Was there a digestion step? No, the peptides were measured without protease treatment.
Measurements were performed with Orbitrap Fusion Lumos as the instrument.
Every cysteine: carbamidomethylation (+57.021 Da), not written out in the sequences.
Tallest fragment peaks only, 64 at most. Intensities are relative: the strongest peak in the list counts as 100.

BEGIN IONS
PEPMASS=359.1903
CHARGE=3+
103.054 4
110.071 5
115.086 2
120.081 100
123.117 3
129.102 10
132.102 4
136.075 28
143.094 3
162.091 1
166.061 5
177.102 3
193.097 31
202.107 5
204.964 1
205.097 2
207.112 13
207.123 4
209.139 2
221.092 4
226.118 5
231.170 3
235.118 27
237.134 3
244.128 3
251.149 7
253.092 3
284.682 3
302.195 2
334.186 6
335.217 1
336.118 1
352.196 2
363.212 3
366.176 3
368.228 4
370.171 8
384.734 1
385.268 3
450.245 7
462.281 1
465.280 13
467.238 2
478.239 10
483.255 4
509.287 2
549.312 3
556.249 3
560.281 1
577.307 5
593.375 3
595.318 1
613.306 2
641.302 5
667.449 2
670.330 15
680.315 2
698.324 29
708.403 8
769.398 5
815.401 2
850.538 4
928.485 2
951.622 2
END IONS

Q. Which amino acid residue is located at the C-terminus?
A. The residue is leucine or isoleucine (L/I).

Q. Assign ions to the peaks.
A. 132.102 is y1 +L; 231.170 is y2 +V; 368.228 is y3 +H; 465.280 is y4 +P; 593.375 is y5 +K; 708.403 is y6 +D; 928.485 is y8 +GY; 205.097 is b2 +FG; 177.102 is a2; 334.186 is int. PHV; 336.118 is int. GYD; 363.212 is int. KPH; 462.281 is int. KPHV; 478.239 is int. DKPH; 110.071 is H immonium; 120.081 is F immonium; 136.075 is Y immonium

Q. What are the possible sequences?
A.
1. FGYDKPHVL [99%]

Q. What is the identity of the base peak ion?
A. m/z 120.081 is due to F immonium, that is, the immonium ion of phenylalanine.

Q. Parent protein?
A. Interferon gamma receptor 1 (IFNGR1, P15260, Homo sapiens), residues 455 to 463.

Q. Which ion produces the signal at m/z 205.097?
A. The ion observed at m/z 205.097 is b2. It represents the first 2 residues (FG), charge 1+.

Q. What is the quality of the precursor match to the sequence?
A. We calculate m/z 359.1906, so the error is -0.7 ppm.